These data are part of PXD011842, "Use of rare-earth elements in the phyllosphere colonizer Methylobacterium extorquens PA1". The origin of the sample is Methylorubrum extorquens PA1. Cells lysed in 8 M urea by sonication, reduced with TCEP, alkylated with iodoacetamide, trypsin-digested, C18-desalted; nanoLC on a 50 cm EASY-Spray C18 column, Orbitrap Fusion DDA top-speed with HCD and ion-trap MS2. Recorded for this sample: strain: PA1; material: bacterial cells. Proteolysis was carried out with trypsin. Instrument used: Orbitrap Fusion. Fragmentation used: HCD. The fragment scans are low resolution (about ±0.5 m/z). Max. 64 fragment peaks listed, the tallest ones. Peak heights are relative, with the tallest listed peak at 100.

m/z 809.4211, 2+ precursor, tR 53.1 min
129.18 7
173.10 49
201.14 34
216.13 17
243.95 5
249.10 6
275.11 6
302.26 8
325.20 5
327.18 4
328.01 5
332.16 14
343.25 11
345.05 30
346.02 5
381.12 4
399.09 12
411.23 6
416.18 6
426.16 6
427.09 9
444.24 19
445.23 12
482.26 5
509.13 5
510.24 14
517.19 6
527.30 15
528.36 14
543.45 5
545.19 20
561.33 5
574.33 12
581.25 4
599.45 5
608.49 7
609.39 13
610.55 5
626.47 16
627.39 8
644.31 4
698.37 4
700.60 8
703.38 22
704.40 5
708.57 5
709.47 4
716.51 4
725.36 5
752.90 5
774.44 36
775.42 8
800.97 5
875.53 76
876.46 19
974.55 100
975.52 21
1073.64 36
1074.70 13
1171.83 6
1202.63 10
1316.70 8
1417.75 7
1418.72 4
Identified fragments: {"y3 +GAK": 275.11, "y4 +G": 332.16, "y6 +EL": 574.33, "y7 +E": 703.38, "y8 +A": 774.44, "y9 +T": 875.53, "y10 +V": 974.55, "y11 +V": 1073.64, "y12 +E": 1202.63, "y13 +N": 1316.70, "y14 +T": 1417.75, "b2 +TV": 201.14, "b3 +T": 302.26, "b4 +N": 416.18, "b5 +E": 545.19, "b6 +V": 644.31, "y1-H2O": 129.18, "y14-H2O++": 700.60, "b4-NH3": 399.09, "b5-H2O": 527.30, "b6-H2O": 626.47, "b7-H2O": 725.36, "a2": 173.10, "a5": 517.19, "y7 M+1": 704.40, "y8 M+1": 775.42, "y9 M+1": 876.46, "y10 M+1": 975.52, "y11 M+1": 1074.70, "y14 M+1": 1418.72}
Matches:
1) TVTNEVVTAEELGGAK (prob. 0.99)
Elemental formula: C68H116N18O27
Backbone bonds with an ion: 11 of 15
Precursor neutral mass: 1616.828 Da